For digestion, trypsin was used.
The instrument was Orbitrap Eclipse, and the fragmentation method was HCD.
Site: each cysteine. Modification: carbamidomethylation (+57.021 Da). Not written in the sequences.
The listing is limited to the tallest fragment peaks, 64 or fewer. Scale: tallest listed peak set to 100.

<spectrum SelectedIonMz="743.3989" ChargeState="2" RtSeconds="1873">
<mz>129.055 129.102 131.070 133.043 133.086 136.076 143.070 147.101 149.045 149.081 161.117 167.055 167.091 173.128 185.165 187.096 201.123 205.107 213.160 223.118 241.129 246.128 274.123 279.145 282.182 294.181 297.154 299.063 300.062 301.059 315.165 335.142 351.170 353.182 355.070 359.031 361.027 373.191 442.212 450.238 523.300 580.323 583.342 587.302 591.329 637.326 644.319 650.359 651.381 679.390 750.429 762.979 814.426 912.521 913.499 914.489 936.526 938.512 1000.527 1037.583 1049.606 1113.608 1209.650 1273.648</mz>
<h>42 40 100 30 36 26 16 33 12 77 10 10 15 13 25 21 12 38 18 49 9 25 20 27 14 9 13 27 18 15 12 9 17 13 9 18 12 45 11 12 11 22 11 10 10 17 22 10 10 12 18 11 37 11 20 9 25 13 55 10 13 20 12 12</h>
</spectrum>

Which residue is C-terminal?
Lysine, symbol K.

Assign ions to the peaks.
| m/z | ion |
|---|---|
| 1000.527 | y10 |
| 373.191 | b3 |
| 129.102 | y1-H2O |
| 814.426 | y8 |
| 133.043 | immonium C(cam) |
| 185.165 | a2 |
| 936.526 | y10-CH4SO |
| 580.323 | y6-CH4SO |
| 644.319 | y6 |
| 1113.608 | y11 |
| 913.499 | y9 |
| 750.429 | y8-CH4SO |
| 213.160 | b2 |
| 637.326 | y12^2 |
| 351.170 | y3 |
| 1049.606 | y11-CH4SO |
| 450.238 | y4 |
| 679.390 | y7-CH4SO |
| 1273.648 | y12 |
| 1209.650 | y12-CH4SO |
| 523.300 | y5-CH4SO |
| 587.302 | y5 |

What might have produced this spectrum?
VLCLSVAVGHVGM[Oxidation]K
Confidence: 99%
Other candidates: nothing close

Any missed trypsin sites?
Count: 0.

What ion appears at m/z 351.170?
m/z 351.170 represents y3, namely the last 3 residues (GMK), charge 1+.